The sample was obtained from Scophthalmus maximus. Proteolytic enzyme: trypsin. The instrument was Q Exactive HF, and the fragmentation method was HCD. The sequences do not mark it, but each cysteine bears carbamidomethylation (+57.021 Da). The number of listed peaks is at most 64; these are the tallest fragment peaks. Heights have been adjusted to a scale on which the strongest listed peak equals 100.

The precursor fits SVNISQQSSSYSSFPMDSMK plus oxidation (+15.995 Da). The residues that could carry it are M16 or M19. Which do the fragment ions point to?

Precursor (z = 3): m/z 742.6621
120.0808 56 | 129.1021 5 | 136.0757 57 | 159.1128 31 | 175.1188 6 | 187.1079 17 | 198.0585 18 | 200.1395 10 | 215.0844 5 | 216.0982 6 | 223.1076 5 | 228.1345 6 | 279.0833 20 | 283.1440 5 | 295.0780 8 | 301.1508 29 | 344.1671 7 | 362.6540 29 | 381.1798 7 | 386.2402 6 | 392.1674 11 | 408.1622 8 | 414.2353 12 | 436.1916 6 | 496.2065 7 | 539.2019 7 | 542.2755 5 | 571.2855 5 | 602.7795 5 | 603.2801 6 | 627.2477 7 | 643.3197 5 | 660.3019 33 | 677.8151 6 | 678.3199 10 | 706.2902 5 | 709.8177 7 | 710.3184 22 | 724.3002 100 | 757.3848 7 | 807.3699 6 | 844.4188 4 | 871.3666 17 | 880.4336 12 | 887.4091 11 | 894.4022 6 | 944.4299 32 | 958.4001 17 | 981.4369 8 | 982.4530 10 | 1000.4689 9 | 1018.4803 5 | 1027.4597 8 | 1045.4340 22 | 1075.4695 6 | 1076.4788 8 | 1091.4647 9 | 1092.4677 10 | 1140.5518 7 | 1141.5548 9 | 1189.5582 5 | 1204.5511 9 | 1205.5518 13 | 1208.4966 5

Supporting ion data: y3 at 381.1798 and y4 at 496.2065. Fit: M19, not M16. So it is M19: SVNISQQSSSYSSFPMDSM[+15.9949]K.

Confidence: 0.99
Fragment assignments: y3 +SM[+15.9949]K at 381.1798; y4 +D at 496.2065; y5 +M at 627.2477; y6 +P at 724.3002; y6(2+) at 362.6540; y7 +F at 871.3666; y7(2+) at 436.1916; y8 +S at 958.4001; y9 +S at 1045.4340; y10 +Y at 1208.4966; b2 +SV at 187.1079; b3 +N at 301.1508; b4 +I at 414.2353; b7 +SQQ at 757.3848; b8 +S at 844.4188; b10 +SS at 1018.4803; y1-H2O at 129.1021; y6-CH4SO at 660.3019; y6-H2O at 706.2902; y7-CH4SO at 807.3699; y8-CH4SO at 894.4022; y9-CH4SO at 981.4369; b10-H2O at 1000.4689; a2 at 159.1128; a4 at 386.2402; internal NI-CO at 200.1395; internal SQ at 216.0982; internal NI at 228.1345; Imm-F at 120.0808; Imm-Y at 136.0757